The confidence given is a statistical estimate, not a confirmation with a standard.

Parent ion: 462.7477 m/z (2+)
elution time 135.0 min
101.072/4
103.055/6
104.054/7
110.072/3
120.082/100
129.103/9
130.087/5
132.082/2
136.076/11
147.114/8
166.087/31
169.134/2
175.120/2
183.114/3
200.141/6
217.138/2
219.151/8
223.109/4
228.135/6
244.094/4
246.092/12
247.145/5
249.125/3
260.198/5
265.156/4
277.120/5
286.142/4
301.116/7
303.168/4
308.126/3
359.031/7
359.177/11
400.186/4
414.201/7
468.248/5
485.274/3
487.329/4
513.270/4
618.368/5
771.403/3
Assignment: LGDQVFVF (confidence 99%)
Modifications: none
Elemental formula: C45H65N9O12
Calculated monoisotopic mass: 923.4753 Da
Error: +6.0 ppm
Bonds covered: 5 of 7
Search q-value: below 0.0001
Protein match: NADH-cytochrome b5 reductase 1 (CBR1, Q59P03)
Residues: 287-294
Taxon: Candida albicans
Order not fixed by the main ion series: L1-D3
Peak annotations: {"y1": 166.087, "y2": 265.156, "b3": 286.142, "b4": 414.201, "b5": 513.270, "y2-H2O": 247.145, "a5": 485.274, "internal QV-CO": 200.141, "internal QV": 228.135, "internal DQ": 244.094, "internal GDQ": 301.116, "internal GDQV": 400.186, "imm(Q)": 101.072, "imm(F)": 120.082}

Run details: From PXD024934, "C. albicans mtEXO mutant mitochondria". The specimen is from Candida albicans. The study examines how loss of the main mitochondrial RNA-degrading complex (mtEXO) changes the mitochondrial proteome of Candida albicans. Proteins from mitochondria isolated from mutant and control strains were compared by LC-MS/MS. The protease used was trypsin. Spectra were acquired by HCD fragmentation; the instrument was LTQ Orbitrap Elite.